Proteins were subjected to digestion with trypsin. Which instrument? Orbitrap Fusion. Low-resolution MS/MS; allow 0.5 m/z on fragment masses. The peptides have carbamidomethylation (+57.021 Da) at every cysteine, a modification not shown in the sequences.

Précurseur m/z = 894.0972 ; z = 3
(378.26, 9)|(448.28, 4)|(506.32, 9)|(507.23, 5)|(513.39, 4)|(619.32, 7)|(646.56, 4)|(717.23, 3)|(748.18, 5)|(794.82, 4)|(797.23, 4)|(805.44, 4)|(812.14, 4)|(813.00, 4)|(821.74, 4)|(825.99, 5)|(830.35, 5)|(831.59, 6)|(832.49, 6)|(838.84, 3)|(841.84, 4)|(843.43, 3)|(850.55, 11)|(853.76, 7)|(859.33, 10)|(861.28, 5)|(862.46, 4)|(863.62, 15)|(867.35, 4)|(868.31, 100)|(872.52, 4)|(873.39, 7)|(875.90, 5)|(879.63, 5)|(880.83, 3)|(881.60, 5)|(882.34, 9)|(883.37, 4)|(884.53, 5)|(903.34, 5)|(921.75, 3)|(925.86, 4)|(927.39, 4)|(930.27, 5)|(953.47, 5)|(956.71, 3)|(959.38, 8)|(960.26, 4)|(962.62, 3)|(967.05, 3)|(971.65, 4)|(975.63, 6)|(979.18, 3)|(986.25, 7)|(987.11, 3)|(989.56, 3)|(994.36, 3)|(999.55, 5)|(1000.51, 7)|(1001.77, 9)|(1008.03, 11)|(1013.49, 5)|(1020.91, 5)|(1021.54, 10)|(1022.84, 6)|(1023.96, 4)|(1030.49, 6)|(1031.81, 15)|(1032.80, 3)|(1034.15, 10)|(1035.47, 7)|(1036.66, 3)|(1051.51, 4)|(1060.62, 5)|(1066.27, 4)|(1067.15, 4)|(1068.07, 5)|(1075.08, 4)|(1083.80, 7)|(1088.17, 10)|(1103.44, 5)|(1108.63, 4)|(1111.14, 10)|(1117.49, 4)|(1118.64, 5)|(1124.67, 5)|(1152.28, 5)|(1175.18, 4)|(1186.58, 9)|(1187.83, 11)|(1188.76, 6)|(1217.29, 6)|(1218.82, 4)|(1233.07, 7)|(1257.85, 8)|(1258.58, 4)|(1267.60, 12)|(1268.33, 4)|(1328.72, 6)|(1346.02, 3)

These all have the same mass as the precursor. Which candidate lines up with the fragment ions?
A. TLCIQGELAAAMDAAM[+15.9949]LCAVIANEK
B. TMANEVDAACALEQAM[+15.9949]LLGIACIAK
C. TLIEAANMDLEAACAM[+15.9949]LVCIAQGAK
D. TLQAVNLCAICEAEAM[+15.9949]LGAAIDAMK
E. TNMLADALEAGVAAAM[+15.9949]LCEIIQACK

E = TNMLADALEAGVAAAM[+15.9949]LCEIIQACK.

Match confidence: 99%
Marked peaks: {"y3": 378.26, "y4": 506.32, "y5": 619.32, "y15²⁺": 825.99, "b9": 959.38, "b9 M+1": 960.26, "b10-NH3": 1013.49, "y8": 1021.54, "b10": 1030.49, "b20²⁺": 1031.81, "b21²⁺": 1088.17, "y21²⁺": 1111.14, "b12": 1186.58, "b23²⁺": 1187.83, "b24²⁺": 1267.60, "b14": 1328.72}